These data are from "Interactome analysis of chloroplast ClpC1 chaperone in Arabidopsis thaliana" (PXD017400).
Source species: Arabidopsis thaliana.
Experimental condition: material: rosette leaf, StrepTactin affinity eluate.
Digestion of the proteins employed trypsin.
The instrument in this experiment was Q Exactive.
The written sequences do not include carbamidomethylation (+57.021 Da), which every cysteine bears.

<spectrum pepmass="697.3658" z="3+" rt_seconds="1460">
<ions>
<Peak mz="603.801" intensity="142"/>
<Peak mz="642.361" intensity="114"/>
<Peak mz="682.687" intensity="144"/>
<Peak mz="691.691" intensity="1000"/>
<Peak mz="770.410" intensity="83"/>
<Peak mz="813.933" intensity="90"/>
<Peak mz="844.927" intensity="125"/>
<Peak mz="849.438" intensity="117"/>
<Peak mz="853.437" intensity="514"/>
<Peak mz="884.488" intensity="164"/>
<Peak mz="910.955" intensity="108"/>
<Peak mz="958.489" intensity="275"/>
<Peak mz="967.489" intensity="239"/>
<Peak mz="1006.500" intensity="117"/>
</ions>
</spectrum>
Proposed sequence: RLDSIGLENTEANRQAFR - 0.90
Precursor mass error: +4.4 ppm
Cleavages seen: 7 of 17
Precursor neutral mass: 2089.076 Da
Identified fragments:
y(10)^2+: 603.801
y(15)^2+: 853.437
y(16)^2+: 910.955
y(17)^2+: 967.489
b(6): 642.361
b(8): 884.488
b(15)^2+: 849.438
b(17)^2+: 958.489
y(15)-NH3^2+: 844.927
prec-NH3^3+: 691.691